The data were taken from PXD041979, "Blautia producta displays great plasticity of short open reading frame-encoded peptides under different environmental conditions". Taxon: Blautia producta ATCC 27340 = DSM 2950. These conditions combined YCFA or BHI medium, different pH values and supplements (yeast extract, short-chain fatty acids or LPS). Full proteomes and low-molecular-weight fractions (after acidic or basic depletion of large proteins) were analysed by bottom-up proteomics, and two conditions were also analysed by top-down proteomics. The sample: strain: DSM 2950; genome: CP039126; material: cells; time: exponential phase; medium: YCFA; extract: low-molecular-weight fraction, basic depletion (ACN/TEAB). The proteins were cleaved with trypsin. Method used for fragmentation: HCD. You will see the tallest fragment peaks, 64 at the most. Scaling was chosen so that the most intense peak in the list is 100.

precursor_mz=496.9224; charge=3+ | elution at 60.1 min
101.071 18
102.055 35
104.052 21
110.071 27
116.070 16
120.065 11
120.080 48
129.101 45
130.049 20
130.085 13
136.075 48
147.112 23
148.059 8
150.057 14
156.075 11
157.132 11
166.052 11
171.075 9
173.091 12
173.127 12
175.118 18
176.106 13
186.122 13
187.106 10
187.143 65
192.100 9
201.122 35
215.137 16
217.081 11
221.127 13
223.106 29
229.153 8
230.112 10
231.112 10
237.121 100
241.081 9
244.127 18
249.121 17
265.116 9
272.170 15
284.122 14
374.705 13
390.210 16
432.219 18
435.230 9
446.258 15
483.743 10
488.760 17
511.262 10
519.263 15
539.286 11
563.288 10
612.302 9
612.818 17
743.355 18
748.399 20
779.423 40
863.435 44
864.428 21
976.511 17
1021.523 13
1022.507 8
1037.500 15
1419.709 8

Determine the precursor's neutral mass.
Mass (neutral) 1487.745 Da, computed as (m/z − 1.00728) × 3.

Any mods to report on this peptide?
Yes, it bears deamidation on N6.

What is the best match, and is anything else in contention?
  TYFTLN(+0.98)GKQYPR (0.99)

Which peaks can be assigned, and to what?
a2 = 237.121, imm. Y = 136.075, imm. F = 120.080, y7 = 863.435, y6 = 748.399, y1 = 175.118, imm. Q = 101.071, y7^2 = 432.219, y10^2 = 612.818, y8 = 976.511, y8^2 = 488.760, y2 = 272.170, y6^2 = 374.705, y9^2 = 539.286, y4 = 563.288, y3 = 435.230, b2 = 265.116

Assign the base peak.
m/z 237.121 represents a2, namely the first 2 residues (TY), charge 1+, minus CO.